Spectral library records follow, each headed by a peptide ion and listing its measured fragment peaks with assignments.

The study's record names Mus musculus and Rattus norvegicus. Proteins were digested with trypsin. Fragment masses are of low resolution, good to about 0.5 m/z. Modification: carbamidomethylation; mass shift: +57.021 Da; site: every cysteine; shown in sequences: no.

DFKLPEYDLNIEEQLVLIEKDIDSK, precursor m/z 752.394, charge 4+
486.25 3
504.10 8 b4
505.12 13
530.67 3
531.36 3
547.58 4
561.40 5
591.51 4
609.21 3
609.97 4
614.94 3
618.44 12 b10++
619.33 3
629.92 3
655.56 4
661.07 3
665.87 5
667.08 4
667.85 3
674.78 12 b11++
675.56 11
677.61 3
699.76 5
701.15 8
704.75 3
705.71 2
706.74 3
708.43 3
712.58 3
715.28 5
716.39 5
717.69 3
723.66 4
725.94 3
765.46 8 y13++
766.17 6
788.65 3
815.23 3
820.73 4
821.59 6
825.63 3
827.25 3
830.20 100 y14++
830.93 21
834.15 3
835.34 9 y21+++
840.34 3
843.63 3
845.35 3
851.13 3
854.33 3
855.19 5
860.66 2
861.70 3
867.14 3
868.15 3
873.12 3
876.75 2
877.86 3
879.75 3
883.82 5
886.73 46 y15++
887.49 11
893.46 6 b7
894.61 3 b7 M+1
895.55 3
898.44 3
904.45 3
910.26 6
911.20 3
912.41 3
915.11 4
915.89 9
916.60 4
918.14 4
919.35 4
921.45 3
925.94 4
926.76 3
935.22 11
936.12 3
943.78 65 y16++
944.53 18
948.77 3
954.58 3
957.49 3
958.59 3
959.88 3
973.80 3
991.44 4
992.29 4
1000.65 7
1008.54 13 b8
1009.45 12
1048.81 3
1057.91 7
1060.73 3
1121.77 4
1235.61 5 b10
1236.80 4 b10 M+1
Match confidence: 99%

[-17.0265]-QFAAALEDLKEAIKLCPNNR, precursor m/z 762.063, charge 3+
302.09 8
322.15 5
330.03 28 b3
341.13 4
373.17 7
401.14 27 b4
402.11 5 b4 M+1
412.33 4
435.30 7
436.33 6
440.23 8
451.32 7
472.27 17 b5
483.28 6
500.21 27 y4
501.30 4 y4 M+1
534.22 6
543.56 4
555.38 4
573.22 5
585.20 7 b6
599.28 5
605.30 13 y15+++
606.51 4
607.65 4
622.63 4
628.88 19 y16+++
634.61 4
643.24 5
647.40 5
652.44 13 y17+++
653.17 8
660.30 34 y5
661.26 10 y5 M+1
670.18 4
671.86 12 y11++
676.28 14 y18+++
690.27 4
704.78 5
714.40 4 b7
718.97 4
727.26 5
728.64 23 y12++
729.46 5
735.76 8
773.35 31 y6
774.41 9 y6 M+1
785.99 23 y13++
798.75 4
799.50 6
818.54 4
823.77 4
825.16 5
829.78 7
832.67 4
836.10 4
841.73 21
842.44 4
843.11 5
844.38 4
846.62 4
848.69 4
850.67 94 y14++
851.51 15
852.74 4
880.61 6
893.26 5
896.29 11
898.44 10 y15-NH3++ or y15-H2O++
901.55 13 y7
902.53 11
907.20 100 y15++
908.07 13
910.44 5
912.57 7
933.34 4
934.25 6
942.70 81 y16++
943.62 17
956.81 4
978.36 21 y17++
1012.54 4
1013.70 7 y18++
1014.73 7
1015.62 5
1040.71 8
1065.68 4
1066.72 4
1082.72 4
1083.61 6
1084.63 6
1085.75 4
1086.69 5
1087.79 5
1088.69 5
1089.57 9
1200.91 5
1201.69 6
1202.62 6
1384.83 4
Match confidence: 99%

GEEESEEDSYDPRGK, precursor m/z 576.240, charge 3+
187.01 4
229.28 2
241.09 2
370.29 1
411.84 4 y7++
416.98 1
423.46 1
427.32 2
428.33 2
439.39 1
445.31 2
451.84 1
455.33 1
457.31 9 y4
458.31 2 y4 M+1
469.28 4 y8++
475.67 2
484.83 4
488.51 1
490.40 2
491.63 2
494.10 2
495.10 3
496.26 4
501.75 1
502.42 4
503.57 1
504.71 1
505.69 2
508.23 4
509.28 1
511.32 1
513.16 2
514.23 3
515.09 2
515.74 3
519.47 2
523.76 3
524.68 2
525.48 2
527.59 3
528.59 2
531.08 1
532.11 2
533.64 8
534.38 5
535.60 2
536.75 4
540.15 2
541.35 6
542.34 1
543.70 4
545.08 4
546.29 6
548.31 1
549.47 3
550.25 6
589.54 4
598.46 7 y10++
630.03 1
631.54 2
632.78 2
633.42 1
639.54 1
642.04 42 y11++
642.91 3
647.81 1
649.58 1
655.06 1
661.45 2
662.61 1
671.26 2
673.70 2
677.37 1
678.28 2
682.49 1
688.59 2
692.67 1
697.60 7
706.55 39 y12++
707.40 2
717.51 2
721.15 2
733.21 2
737.55 2
742.77 2
743.99 2
752.80 2
753.56 1
762.09 19 y13-H2O++ or b13++
764.25 2
771.15 100 y13++
771.84 5
781.77 1
790.82 2
805.55 2
826.59 4
876.60 1
968.62 2
1084.47 3
Match confidence: 99%

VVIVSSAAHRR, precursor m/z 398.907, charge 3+
171.06 7 a2
199.08 6 b2
312.17 1
332.87 3
349.10 1
355.30 1
356.38 2
357.34 1
359.47 2
362.72 2
366.05 3
367.11 1
368.51 2
370.37 1
371.41 3
372.40 2
374.09 1
426.19 3
442.17 11 y8++
442.89 1
467.21 2
468.07 1
471.88 3
490.19 2
498.77 100 y9++
501.98 1
504.01 1
510.97 2 b10++
525.71 1
539.37 2
548.27 6 y10++
Match confidence: 99%

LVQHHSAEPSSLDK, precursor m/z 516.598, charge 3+
185.15 17 a2
213.12 8 b2
262.18 5 y2
323.86 18 y6++
336.94 4
351.91 8
373.27 5
378.41 8
387.34 13 b7++
395.28 4
402.37 4
418.71 5
429.37 4
431.11 5
434.29 6
437.96 8
440.06 7
442.94 12 b8-H2O++
443.91 5
446.63 7
448.83 4
450.40 5
451.79 45 b8++
459.52 4
462.62 6
463.69 7
470.14 6
472.30 4
473.15 5
475.79 4
478.67 22
479.68 7
480.92 12
481.77 10
482.65 5
484.47 6
486.00 7
487.13 7
489.31 6
490.15 15
491.49 8
492.45 4
526.67 6
535.89 10 y10++
536.96 13
543.60 4
549.34 9 y5
569.43 6
573.34 5
574.32 5
576.11 4
578.45 12 b11-H2O++
585.52 4
586.42 6
587.39 4
589.16 4
591.41 4
595.55 8 y11-H2O++
604.42 33 y11++
609.33 6
611.73 8
615.28 12 b5
616.35 5 b5 M+1
620.42 4
628.42 4
634.91 4
641.84 6
643.83 4
644.64 4
646.40 61 y6
647.39 14 y6 M+1
650.69 50
651.48 7
652.59 4
659.63 100 y12-H2O++
660.34 25
664.77 6
668.29 24 y12++
668.94 13
672.07 7
673.27 12
674.20 10
680.94 4
690.34 7
691.48 5
692.65 5
700.73 4
701.56 19 b13++
702.43 5
709.16 8
718.00 22 y13++
722.22 5
723.22 5
757.42 5
775.44 10 y7
789.49 4
846.53 6 y8
902.54 9 b8
933.56 7 y9
1070.60 6 y10
Match confidence: 99%